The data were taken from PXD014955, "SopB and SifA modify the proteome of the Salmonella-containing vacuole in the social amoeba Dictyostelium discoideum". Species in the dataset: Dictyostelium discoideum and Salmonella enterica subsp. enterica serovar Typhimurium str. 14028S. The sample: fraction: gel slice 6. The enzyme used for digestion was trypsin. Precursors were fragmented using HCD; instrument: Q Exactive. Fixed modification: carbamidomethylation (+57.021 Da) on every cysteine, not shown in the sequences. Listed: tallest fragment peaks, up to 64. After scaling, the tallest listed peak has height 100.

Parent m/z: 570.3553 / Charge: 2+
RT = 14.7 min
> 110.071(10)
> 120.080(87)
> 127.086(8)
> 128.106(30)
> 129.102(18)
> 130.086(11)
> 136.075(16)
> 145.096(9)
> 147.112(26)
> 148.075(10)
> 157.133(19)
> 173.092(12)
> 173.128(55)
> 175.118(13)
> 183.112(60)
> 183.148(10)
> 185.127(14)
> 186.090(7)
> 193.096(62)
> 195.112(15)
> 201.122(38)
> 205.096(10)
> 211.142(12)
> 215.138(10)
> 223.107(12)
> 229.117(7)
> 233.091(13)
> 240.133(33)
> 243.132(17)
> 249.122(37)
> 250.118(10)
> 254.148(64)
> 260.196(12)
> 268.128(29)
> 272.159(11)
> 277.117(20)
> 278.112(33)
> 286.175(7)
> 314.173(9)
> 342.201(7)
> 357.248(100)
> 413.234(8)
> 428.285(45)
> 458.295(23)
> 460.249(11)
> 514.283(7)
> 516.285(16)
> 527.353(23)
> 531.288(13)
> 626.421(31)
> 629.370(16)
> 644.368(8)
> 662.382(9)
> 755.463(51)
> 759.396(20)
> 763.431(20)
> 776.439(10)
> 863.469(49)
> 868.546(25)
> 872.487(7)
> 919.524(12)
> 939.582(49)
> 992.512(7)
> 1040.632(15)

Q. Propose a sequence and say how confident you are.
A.
* VTALQ(deam)VVAPLK, 99%

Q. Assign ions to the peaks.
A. y(1)-H2O (129.102), y(1)-NH3 (130.086), internal TA-CO (145.096), y(1) (147.112), internal AL-CO (157.133), internal TA (173.092), a(2) (173.128), b(2)-H2O (183.112), internal PL-CO (183.148), internal AL (185.127), b(2) (201.122), internal PL (211.142), internal LQ(deam)-CO (215.138), internal Q(deam)V (229.117), internal LQ(deam) (243.132), b(3)-H2O (254.148), y(2) (260.196), b(3) (272.159), internal TAL (286.175), internal LQ(deam)V (342.201), y(3) (357.248), internal ALQ(deam)V (413.234), y(4) (428.285), b(5) (514.283), y(5) (527.353), y(6) (626.421), y(7) (755.463), y(8) (868.546), y(9) (939.582), y(10) (1040.632)

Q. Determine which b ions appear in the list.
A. b2, b3 and b5.

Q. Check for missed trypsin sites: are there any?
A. There are none.

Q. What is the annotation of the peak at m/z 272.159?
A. The signal at m/z 272.159 is annotated b(3): the first 3 residues (VTA), charge 1+.

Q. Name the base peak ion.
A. m/z 357.248 is due to y(3), that is, the last 3 residues (PLK), charge 1+.